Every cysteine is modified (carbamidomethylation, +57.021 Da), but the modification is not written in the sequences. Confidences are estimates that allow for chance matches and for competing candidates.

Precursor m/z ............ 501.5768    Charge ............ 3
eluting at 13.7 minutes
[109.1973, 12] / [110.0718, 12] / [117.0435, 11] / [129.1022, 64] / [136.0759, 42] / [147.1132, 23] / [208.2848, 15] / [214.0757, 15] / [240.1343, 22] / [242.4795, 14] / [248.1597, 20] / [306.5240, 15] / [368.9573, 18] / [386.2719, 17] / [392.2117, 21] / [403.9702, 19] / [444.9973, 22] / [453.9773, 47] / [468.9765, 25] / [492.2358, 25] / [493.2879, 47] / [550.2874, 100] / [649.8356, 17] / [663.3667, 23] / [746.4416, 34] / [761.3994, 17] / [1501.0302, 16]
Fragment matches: y(1)-H2O 129.1022, Y immonium 136.0759, y(1) 147.1132, y(2) 248.1597, y(4) 392.2117, y(6) 550.2874, y(12) 2+ 649.8356, y(7) 663.3667
Candidate sequences: {"M(ox)GQKEYSIGTGSTK": "probable"}
PTMs: oxidation on M1; Calculated mass: 1501.7083 Da; Precursor error: +0.2 ppm; Intensity explained: 43%; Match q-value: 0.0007; Source protein: Interferon-induced, double-stranded RNA-activated protein kinase (EIF2AK2, P19525); Position in protein: 137-150; Protein's organism: Homo sapiens; Observed mass: 1501.709 Da; Residues the ladder does not order: M1-G2, Q3-S7, G9-T10, G11-S12

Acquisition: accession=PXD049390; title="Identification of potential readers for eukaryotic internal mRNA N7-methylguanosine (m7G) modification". The biological material was derived from Homo sapiens. The sample: strain: HepG2; material: cell lysate; extract: biotinylated RNA probe streptavidin pull-down; fraction: gel band 04. Digestion was done with trypsin. Instrument | Orbitrap Fusion Lumos.